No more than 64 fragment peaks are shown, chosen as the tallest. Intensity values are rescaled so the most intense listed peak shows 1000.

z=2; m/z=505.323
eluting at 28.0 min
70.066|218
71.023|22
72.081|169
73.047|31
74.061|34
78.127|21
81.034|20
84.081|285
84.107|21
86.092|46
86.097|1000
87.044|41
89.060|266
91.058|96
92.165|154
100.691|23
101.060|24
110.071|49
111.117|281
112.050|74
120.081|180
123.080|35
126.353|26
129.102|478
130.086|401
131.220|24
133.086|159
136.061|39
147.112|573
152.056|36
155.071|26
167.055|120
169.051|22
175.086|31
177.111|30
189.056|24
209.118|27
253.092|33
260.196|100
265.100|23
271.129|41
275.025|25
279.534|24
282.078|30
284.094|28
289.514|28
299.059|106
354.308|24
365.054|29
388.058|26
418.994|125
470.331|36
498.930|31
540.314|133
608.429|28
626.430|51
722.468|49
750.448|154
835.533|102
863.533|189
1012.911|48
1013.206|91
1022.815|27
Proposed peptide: [Formyl]-ELLRPLLK
Conf.: low
Other candidates: none
Peak assignments: 86.097 (imm L/I), 147.112 (y_1), 129.102 (y_1-H2O), 130.086 (y_1-NH3), 84.081 (imm K-NH3), 70.066 (imm P), 863.533 (b_7), 750.448 (b_6), 540.314 (b_4), 835.533 (a_7), 260.196 (y_2), 626.430 (y_5), 271.129 (b_2), 470.331 (y_4)

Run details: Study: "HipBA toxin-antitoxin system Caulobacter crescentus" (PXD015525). In terms of species, the sample is from Caulobacter vibrioides NA1000. The study examines three hipBA toxin-antitoxin modules in Caulobacter crescentus and their role in antibiotic persistence and phosphorylation of aminoacyl-tRNA synthetases. These runs are an initial phosphoproteome of unstressed wild-type NA1000 in exponential growth, analysed as strong cation exchange fractions enriched for phosphopeptides. Conditions of this sample: strain: NA1000; material: cells; genotype: wild type; time: exponential phase; medium: PYE; extract: SCX fraction, IMAC phosphopeptide enrichment. enzyme=trypsin. Instrument used: Q Exactive. Fragmentation used: HCD.